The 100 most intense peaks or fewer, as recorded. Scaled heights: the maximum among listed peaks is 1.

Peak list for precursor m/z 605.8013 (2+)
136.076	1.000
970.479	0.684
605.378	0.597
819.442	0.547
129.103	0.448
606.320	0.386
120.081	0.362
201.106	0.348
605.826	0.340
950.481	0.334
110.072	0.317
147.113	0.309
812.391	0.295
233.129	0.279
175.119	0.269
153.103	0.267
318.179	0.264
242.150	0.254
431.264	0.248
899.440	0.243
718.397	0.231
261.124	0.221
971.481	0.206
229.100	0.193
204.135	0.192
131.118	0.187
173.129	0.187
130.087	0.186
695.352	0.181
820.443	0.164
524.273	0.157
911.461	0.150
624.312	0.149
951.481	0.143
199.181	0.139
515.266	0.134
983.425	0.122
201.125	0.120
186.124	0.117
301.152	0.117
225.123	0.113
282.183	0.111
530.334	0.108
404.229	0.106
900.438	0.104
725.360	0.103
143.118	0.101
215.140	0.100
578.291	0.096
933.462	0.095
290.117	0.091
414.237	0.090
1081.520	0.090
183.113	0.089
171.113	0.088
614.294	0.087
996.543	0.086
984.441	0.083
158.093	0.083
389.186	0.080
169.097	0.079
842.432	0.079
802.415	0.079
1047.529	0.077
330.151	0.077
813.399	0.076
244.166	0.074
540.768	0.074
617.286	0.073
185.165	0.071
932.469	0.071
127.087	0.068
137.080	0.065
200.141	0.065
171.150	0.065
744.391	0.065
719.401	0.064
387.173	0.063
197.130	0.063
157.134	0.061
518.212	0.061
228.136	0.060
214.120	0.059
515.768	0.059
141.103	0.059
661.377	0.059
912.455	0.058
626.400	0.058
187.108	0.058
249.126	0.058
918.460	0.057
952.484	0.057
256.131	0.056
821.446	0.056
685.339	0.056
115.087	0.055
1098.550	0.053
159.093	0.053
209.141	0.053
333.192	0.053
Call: YPMTGMVLNGK
Posterior probability: 99%
Modifications: none
Error: -0.5 ppm
Bond coverage: 10 of 10
Precursor neutral mass: 1209.588 Da
Order not shown by the fragments: none
Assigned peaks:
129.103: y1-18
130.087: y1-17
136.076: imm. Y
137.080: imm. Y iso1
147.113: y1
186.124: y2-18
187.108: y2-17
204.135: y2
233.129: a2
261.124: b2
290.117: internal-MTG
301.152: y3-17
318.179: y3
330.151: internal-PMT
387.173: internal-PMTG
389.186: internal-TGMV
414.237: y4-17
431.264: y4
515.266: y10-18^2
515.768: y10-18^2 iso1
518.212: internal-PMTGM
524.273: y10^2
530.334: y5
617.286: internal-PMTGMV
661.377: y6
718.397: y7
719.401: y7 iso1
802.415: y8-17
819.442: y8
820.443: y8 iso1
821.446: y8 iso2
932.469: y9-18
933.462: y9-17
950.481: y9
951.481: y9 iso1
952.484: y9 iso2
1047.529: y10
Further peaks fit a co-eluting peptide: LSVVSFSGSATR/2 at m/z 605.82, with y1 175.119, b2 201.125, y6 578.291, y7 725.360, y8 812.391, y9 911.461

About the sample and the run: This sample is of Triticum aestivum origin. The sample: material: protoplasts; genotype: transient expression of TaSGT1-GFP; treatment: bait TaSGT1-GFP; time: 16 h after transfection; extract: immunoprecipitation eluate. The proteins had been digested by trypsin. Fragmentation type: HCD.